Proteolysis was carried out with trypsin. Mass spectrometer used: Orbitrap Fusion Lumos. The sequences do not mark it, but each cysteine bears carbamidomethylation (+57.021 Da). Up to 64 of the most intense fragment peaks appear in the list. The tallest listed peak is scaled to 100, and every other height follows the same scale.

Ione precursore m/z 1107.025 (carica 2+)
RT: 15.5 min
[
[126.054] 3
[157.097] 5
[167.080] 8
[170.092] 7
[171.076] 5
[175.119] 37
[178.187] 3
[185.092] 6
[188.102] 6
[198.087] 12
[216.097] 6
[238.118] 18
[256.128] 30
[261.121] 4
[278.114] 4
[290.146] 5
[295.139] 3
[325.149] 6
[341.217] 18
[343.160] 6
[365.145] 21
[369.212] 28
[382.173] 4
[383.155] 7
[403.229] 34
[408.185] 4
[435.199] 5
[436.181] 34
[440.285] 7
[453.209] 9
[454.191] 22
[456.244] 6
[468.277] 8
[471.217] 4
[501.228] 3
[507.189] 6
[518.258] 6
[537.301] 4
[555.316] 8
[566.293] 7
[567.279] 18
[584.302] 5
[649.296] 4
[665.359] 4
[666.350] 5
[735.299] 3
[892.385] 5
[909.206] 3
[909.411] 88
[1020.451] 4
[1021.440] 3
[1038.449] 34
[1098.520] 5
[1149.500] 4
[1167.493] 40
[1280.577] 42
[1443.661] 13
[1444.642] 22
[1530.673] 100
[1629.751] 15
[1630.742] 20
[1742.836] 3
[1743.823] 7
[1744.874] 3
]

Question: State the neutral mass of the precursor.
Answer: 2212.035 Da, which is the difference m/z − 1.00728 multiplied by 2.

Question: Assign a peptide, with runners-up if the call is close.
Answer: QSPSALVSYIEEPYMDIDR
Assignment confidence: 0.99

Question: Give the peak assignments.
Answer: {"y1": 175.119, "y2": 290.146, "y3": 403.229, "y4": 518.258, "y5": 649.296, "y7": 909.411, "y8": 1038.449, "y9": 1167.493, "y10": 1280.577, "y11": 1443.661, "y12": 1530.673, "y13": 1629.751, "y14": 1742.836, "b2": 216.097, "b5": 471.217, "b6": 584.302, "y4-NH3": 501.228, "y7-NH3": 892.385, "y8-H2O": 1020.451, "y8-NH3": 1021.440, "y9-H2O": 1149.500, "b2-H2O": 198.087, "b3-H2O": 295.139, "b4-H2O": 382.173, "b4-NH3": 383.155, "b5-H2O": 453.209, "b5-NH3": 454.191, "b6-H2O": 566.293, "b6-NH3": 567.279, "b7-H2O": 665.359, "b7-NH3": 666.350, "a2": 188.102, "parent-NH3^2": 1098.520, "int SP-CO": 157.097, "int SP-H2O": 167.080, "int SP": 185.092, "int PSA-H2O": 238.118, "int PSA": 256.128, "int PY": 261.121, "int SPSA": 343.160, "int PSAL": 369.212, "int PSALV": 468.277, "int PYMD": 507.189, "int PSALVS": 555.316, "int PYMDID": 735.299, "y13 M+1": 1630.742}